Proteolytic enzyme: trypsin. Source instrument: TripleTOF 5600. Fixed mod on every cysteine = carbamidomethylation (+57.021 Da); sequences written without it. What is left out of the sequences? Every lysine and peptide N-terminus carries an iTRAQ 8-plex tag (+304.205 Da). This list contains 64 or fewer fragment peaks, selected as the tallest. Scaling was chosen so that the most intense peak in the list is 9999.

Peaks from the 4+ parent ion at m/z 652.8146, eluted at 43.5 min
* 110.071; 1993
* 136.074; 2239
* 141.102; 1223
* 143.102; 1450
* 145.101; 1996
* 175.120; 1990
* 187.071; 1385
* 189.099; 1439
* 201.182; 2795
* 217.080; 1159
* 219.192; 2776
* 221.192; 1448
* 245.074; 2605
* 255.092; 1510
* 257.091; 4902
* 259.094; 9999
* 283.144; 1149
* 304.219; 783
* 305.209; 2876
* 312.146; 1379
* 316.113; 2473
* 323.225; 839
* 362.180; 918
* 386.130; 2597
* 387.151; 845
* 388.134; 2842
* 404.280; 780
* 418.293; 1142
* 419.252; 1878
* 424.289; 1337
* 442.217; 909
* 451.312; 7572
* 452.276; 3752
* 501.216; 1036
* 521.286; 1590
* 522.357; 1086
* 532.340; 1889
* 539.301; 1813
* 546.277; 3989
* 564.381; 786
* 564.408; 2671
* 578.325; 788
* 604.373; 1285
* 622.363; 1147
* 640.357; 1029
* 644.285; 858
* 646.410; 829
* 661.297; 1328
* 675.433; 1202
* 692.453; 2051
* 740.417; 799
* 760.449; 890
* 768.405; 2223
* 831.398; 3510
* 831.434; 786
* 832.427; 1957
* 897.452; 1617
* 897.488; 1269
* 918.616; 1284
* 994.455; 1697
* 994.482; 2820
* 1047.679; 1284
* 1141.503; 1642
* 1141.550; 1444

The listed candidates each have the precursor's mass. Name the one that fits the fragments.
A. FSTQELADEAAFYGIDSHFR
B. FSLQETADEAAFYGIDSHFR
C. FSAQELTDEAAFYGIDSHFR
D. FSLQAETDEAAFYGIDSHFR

Answer A: FSTQELADEAAFYGIDSHFR. Per candidate, the matched b and y ions number 10 for A, 7 for B, 7 for C and 7 for D.

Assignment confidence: near certain
Identified fragments: y1 at 175.120, y4 at 546.277, y5 at 661.297, y7 at 831.398, y8 at 994.482, y9 at 1141.550, b1 at 452.276, b2 at 539.301, b3 at 640.357, b4 at 768.405, b5 at 897.452, y3-NH3 at 442.217, y5-NH3 at 644.285, a1 at 424.289, a4 at 740.417, internal ADE at 316.113, imm. H at 110.071, imm. Y at 136.074, tag ion at 305.209